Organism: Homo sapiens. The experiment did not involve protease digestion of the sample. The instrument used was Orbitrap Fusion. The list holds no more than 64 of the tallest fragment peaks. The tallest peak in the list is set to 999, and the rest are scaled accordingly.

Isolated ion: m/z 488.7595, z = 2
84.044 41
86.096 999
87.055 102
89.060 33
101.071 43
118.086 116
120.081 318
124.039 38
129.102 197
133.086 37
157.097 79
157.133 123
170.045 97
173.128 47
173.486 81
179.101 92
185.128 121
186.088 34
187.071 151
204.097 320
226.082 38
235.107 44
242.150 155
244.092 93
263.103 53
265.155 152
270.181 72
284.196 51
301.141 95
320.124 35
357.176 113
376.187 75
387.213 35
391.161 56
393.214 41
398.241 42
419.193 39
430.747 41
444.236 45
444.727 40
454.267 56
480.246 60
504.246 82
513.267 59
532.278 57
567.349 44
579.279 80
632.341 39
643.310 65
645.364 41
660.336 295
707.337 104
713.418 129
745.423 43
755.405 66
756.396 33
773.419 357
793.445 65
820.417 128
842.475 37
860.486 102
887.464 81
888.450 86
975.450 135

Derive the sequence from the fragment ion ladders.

The precursor at m/z 488.7595 with charge 2+ has a neutral mass of 975.504 Da.

The y ladder begins at 19.018 (water plus a proton) and is read from the C-terminus:
y2 204.097: +185.079 = maybe A + N, or G + Q; order not shown
y? 579.279: +375.182 = a stretch of undetermined residues
y? 707.337: +128.058 = Q
y? 820.417: +113.080 = L/I
Gap between the last y ion and the whole peptide (MH+): 156.09 = maybe R, or G + V; order not shown

b ions, from the N-terminus, starting at a proton (1.007):
b? 157.097: +156.090 = maybe R, or G + V; order not shown
b? 270.181: +113.084 = L/I
b? 398.241: +128.060 = Q
b? 513.267: +115.026 = D
b? 660.336: +147.069 = F
b? 773.419: +113.083 = L/I
b? 887.464: +114.045 = N
Spacing between the final b ion and MH+ minus water: 71.04 = A

These singly charged ions give only part of the sequence: <156.090>LQDFLNA. L = Leu or Ile.

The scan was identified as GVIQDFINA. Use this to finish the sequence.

- GV: calculated 156.090, observed 156.090
The whole peptide comes to 975.503 Da, against 975.504 measured.

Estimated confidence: 0.99
Peak identities: 84.044 imm. Q-NH3 | 86.096 imm. L/I | 87.055 imm. N | 101.071 imm. Q | 120.081 imm. F | 129.102 a2 | 157.097 b2 | 186.088 y2-H2O | 187.071 y2-NH3 | 204.097 y2 | 235.107 int(DF-CO) | 242.150 int(IQ) | 244.092 int(QD) | 263.103 int(DF) | 270.181 b3 | 357.176 int(IQD) | 376.187 int(DFI) | 391.161 int(QDF) | 398.241 b4 | 480.246 prec-NH3^2+ | 504.246 int(IQDF) | 513.267 b5 | 579.279 y5 | 632.341 a6 | 643.310 b6-NH3 | 660.336 b6 | 707.337 y6 | 745.423 a7 | 755.405 b7-H2O | 756.396 b7-NH3 | 773.419 b7 | 820.417 y7 | 887.464 b8